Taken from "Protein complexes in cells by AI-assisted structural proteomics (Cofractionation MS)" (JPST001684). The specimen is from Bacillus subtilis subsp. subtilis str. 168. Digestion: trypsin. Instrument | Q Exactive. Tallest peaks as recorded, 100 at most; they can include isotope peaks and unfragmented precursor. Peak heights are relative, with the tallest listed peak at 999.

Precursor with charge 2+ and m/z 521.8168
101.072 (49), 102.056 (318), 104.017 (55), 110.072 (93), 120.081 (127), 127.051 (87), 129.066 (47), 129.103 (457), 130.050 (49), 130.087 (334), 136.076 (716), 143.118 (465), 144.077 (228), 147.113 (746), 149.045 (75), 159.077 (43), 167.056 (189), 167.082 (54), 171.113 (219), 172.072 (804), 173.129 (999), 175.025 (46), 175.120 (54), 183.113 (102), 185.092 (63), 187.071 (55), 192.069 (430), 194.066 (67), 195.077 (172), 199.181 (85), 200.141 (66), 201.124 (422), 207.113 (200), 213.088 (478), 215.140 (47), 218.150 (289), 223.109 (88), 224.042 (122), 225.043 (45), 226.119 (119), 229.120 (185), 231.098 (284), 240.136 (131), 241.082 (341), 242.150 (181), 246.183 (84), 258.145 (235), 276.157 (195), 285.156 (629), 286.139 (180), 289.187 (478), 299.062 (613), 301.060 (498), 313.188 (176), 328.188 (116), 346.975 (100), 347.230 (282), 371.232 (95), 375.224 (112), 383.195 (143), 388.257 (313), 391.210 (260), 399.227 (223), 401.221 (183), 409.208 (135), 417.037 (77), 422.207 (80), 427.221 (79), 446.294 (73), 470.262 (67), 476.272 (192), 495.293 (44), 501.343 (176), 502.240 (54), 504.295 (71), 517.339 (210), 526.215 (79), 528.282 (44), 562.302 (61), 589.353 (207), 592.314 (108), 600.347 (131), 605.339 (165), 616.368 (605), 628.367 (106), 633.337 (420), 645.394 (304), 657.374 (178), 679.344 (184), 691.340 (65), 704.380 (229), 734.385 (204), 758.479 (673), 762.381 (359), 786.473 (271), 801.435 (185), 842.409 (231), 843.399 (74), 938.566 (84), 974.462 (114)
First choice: NGIIQAVTVK (99%)
PTMs: none
Elemental formula: C46H83N13O14
Theoretical neutral mass: 1041.6182 Da
Share of listed intensity explained: 24%
Bonds covered: 8 of 9
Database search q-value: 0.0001
From protein: Uncharacterized protein YceH (yceH, O34833)
Organism: Bacillus subtilis
Stretches of unproven order: N1-G2
Explained peaks: 101.072 imm(Q) | 129.103 y1-H2O | 130.087 y1-NH3 | 144.077 a2 | 147.113 y1 | 172.072 b2 | 246.183 y2 | 285.156 b3 | 313.188 internal-IQA | 347.230 y3 | 371.232 y7-NH3++ | 446.294 y4 | 517.339 y5 | 628.367 y6-NH3 | 645.394 y6 | 758.479 y7